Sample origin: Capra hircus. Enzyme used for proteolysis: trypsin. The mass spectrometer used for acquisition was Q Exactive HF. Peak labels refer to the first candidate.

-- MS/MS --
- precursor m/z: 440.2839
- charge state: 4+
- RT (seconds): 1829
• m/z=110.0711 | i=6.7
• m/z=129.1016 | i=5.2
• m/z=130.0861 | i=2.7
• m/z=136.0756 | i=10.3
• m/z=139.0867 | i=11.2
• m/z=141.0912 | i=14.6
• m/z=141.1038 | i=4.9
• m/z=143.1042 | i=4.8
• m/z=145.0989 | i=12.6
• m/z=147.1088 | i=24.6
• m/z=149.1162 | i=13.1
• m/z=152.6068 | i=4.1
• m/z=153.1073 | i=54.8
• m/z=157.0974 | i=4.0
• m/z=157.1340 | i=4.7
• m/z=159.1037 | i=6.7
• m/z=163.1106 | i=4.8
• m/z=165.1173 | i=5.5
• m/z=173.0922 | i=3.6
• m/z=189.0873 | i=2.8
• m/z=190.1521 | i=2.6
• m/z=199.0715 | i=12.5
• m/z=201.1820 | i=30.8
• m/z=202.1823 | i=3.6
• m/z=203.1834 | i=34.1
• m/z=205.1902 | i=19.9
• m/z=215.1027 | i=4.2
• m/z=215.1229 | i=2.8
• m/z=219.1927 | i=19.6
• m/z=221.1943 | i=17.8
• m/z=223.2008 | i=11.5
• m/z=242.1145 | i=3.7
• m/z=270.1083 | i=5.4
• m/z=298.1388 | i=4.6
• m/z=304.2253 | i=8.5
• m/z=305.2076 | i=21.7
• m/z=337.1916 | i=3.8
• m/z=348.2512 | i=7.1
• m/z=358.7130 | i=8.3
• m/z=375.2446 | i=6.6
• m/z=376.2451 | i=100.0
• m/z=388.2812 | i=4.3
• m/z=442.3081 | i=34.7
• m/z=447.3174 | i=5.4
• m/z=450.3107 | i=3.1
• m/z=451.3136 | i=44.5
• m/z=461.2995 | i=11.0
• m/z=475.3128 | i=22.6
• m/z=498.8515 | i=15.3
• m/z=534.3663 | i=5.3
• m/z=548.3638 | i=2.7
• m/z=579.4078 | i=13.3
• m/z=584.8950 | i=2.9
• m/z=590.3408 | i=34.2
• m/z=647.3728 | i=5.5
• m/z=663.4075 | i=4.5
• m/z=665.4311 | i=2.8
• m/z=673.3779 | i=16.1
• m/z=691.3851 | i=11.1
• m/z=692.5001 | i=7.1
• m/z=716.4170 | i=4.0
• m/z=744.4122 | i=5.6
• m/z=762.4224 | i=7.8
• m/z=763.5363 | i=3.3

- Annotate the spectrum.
  376.2451  b1
451.3136  y1
442.3081  y2 2+
590.3408  b3
475.3128  b2
305.2076  intact tag
673.3779  b4-H2O
498.8515  y3 2+
691.3851  b4
762.4224  b5
348.2512  a1
744.4122  b5-H2O
447.3174  a2
534.3663  y4 2+
584.8950  y5 2+

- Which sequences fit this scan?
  {"(+304.21)-AVDTALK(+304.21)K(+304.21)": "99%"}